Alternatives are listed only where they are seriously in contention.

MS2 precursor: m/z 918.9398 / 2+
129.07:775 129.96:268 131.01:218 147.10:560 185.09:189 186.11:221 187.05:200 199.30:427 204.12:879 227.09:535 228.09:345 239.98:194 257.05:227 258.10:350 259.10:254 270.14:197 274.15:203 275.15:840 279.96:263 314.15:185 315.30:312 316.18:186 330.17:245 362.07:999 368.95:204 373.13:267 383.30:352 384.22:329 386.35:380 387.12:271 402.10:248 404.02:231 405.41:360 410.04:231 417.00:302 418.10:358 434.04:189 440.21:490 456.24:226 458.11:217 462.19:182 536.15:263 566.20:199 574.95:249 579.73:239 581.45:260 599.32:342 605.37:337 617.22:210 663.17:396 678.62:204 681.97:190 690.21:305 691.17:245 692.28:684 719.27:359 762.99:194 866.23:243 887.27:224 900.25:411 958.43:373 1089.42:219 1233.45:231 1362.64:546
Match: RPADVSSASSMSGELSAGK (0.99)
Modified residues: none
Chemical formula: C73H125N23O30S
Precursor mass error: -1.8 ppm
Explained intensity: 34%
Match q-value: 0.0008
Protein match: Ubiquitin carboxyl-terminal hydrolase 8 (Usp8, D3ZN39)
Position in protein: 575-593
Order not fixed by the main ion series: R1-D4, V5-S10, S12-G13
Labelled peaks: 362.07 y4; 204.12 y2; 275.15 y3; 129.07 a1; 147.10 y1; 1362.64 b14; 440.21 b4; 958.43 b10; 258.10 y3-NH3; 1233.45 b13; 257.05 y3-H2O; 186.11 y2-H2O; 1089.42 b11; 617.22 b13++; 681.97 b14++

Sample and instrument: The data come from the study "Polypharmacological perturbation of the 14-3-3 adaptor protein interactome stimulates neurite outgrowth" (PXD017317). Biological source: Rattus norvegicus. Protein digestion was performed with trypsin. Measured on Orbitrap Fusion. Low-resolution MS/MS; allow 0.5 m/z on fragment masses.